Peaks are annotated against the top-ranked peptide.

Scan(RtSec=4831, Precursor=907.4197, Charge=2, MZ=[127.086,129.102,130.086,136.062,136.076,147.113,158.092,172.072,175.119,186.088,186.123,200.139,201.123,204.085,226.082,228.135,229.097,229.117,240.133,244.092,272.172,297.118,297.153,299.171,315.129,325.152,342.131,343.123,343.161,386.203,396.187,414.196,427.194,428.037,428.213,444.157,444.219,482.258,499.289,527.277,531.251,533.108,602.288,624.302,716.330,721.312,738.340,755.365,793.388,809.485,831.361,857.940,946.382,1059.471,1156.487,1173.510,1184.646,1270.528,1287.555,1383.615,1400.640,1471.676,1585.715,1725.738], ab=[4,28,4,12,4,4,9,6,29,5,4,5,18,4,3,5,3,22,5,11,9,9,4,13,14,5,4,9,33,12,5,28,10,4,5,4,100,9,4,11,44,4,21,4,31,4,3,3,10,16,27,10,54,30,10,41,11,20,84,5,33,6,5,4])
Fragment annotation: 175.119: y1; 444.219: y4; 531.251: y5; 602.288: y6; 716.330: y7; 831.361: y8; 946.382: y9; 1059.471: y10; 1173.510: y11; 1287.555: y12; 1400.640: y13; 1471.676: y14; 1585.715: y15; 229.117: b2; 343.161: b3; 414.196: b4; 527.277: b5; 755.365: b7; 158.092: y1-NH3; 427.194: y4-NH3; 1156.487: y11-NH3; 1270.528: y12-NH3; 1383.615: y13-NH3; 325.152: b3-H2O; 396.187: b4-H2O; 624.302: b6-NH3; 738.340: b7-NH3; 201.123: a2; 386.203: a4; 499.289: a5; 186.088: internal-NA; 200.139: internal-LN-CO; 226.082: internal-EN-H2O; 228.135: internal-LN; 244.092: internal-EN; 297.118: internal-ENA-H2O; 299.171: internal-NAL; 315.129: internal-ENA; 428.213: internal-ENAL
Match: VENALNNLDDNASPGDR
Confidence: firm, 99%
Next best: none close
Mods: none
Molecular formula: C72H116N24O31
Mass error: +0.6 ppm
Explained intensity: 81%
Protein match: Shroom family member 2 (SHROOM2, F7HNU4)
Protein positions: 1501-1517
Precursor neutral mass: 1812.825 Da
Stretches of unproven order: V1-E2, P14-D16

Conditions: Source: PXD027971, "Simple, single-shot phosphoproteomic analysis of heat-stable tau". Species in the dataset: Macaca mulatta and Rattus norvegicus. Conditions of this sample: material: dorsolateral prefrontal cortex; time: 15.5 years of age; age group: young; extract: heat-stable fraction, TiO2 phosphopeptide enrichment. Digestion was done with trypsin. Run on Q Exactive.